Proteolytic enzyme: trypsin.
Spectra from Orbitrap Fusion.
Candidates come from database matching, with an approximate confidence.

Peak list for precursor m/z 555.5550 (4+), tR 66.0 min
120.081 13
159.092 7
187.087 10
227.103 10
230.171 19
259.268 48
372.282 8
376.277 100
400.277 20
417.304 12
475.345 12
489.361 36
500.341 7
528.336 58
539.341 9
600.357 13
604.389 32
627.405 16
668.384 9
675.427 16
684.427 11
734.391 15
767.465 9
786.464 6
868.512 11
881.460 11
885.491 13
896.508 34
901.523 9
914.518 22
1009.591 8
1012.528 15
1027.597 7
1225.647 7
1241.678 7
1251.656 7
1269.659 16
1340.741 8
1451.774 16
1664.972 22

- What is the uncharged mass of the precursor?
  2218.191 Da, which is the difference m/z − 1.00728 multiplied by 4.

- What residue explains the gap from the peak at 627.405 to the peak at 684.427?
  The gap comes to 57.022. The residue that fits is glycine (G), residue mass 57.021.

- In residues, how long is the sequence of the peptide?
  17 residues long.

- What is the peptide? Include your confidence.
  (tmt)-GIQVGTEIM(ox)SGPEADIK(tmt)
Confidence: 99%
Could also be: n/a

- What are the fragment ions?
  227.10 = PE internal | 230.17 = intact tag | 372.28 = a2 | 376.28 = y1 | 400.28 = b2 | 489.36 = y2 | 500.34 = a3 | 528.34 = b3 | 604.39 = y3 | 627.41 = b4 | 675.43 = y4 | 684.43 = b5 | 767.47 = b6-H2O | 786.46 = y5-H2O | 896.51 = b7-H2O | 901.52 = y6 | 914.52 = b7 | 1009.59 = b8-H2O | 1027.60 = b8

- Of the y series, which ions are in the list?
  y1, y2, y3, y4 and y6.

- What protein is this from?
  Large ribosomal subunit protein uL2 (rplB, P42919), residues 109 to 125.

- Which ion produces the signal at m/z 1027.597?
  The peak at m/z 1027.597 is the ion b8, which here means the first 8 residues (GIQVGTEI), charge 1+.

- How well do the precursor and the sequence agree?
  Computed m/z 555.5553, giving -0.5 ppm error.